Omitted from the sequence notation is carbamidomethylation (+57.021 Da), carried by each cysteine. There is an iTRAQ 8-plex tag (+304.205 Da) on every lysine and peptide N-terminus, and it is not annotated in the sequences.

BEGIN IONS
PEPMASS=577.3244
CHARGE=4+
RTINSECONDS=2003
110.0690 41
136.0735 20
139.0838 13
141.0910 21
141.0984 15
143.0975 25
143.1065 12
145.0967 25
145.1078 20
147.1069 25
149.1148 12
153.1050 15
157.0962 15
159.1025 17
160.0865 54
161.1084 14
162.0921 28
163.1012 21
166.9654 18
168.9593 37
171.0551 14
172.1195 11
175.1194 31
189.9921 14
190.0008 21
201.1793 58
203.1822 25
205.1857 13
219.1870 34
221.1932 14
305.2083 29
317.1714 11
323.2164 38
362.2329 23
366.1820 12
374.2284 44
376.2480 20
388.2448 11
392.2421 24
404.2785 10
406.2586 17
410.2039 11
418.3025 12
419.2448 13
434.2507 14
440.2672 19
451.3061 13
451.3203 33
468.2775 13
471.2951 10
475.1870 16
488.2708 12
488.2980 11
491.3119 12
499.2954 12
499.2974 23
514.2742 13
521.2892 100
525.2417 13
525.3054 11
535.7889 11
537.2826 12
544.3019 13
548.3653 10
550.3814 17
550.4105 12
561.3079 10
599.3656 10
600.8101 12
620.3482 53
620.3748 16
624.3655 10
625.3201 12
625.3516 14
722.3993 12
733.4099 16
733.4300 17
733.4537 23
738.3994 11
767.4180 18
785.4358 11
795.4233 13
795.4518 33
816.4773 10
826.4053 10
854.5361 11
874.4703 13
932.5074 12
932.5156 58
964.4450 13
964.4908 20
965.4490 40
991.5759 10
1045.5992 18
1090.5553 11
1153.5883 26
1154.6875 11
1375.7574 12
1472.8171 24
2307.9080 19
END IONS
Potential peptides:
1. TDVLTPAGTTIHGLHALER, probability 99%
Share of listed intensity explained: 19%; Bonds covered: 11 of 18; Protein's organism: Mus musculus; Observed mass: 2305.268 Da
Fragment annotation: y1 (175.1194) | y5 (625.3516) | y7 (795.4518) | y8 (932.5074) | y9 (1045.5992) | y13 (1375.7574) | y14 (1472.8171) | b1 (406.2586) | b2 (521.2892) | b3 (620.3482) | b4 (733.4300) | b5-H2O (816.4773) | immonium H (110.0690)

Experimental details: The material is from Mus musculus. Experimental condition: material: cultured fibroblast cells; time: 24 h treatment; medium: DMEM with 10% fetal bovine serum; mixed in run: normal NIH-3T3 and Ras-transformed NIH-3T3 cells treated with vehicle (DMSO), geldanamycin, PU-H71 or pochoxime A. The protease used was trypsin. What were the spectra measured on? TripleTOF 5600.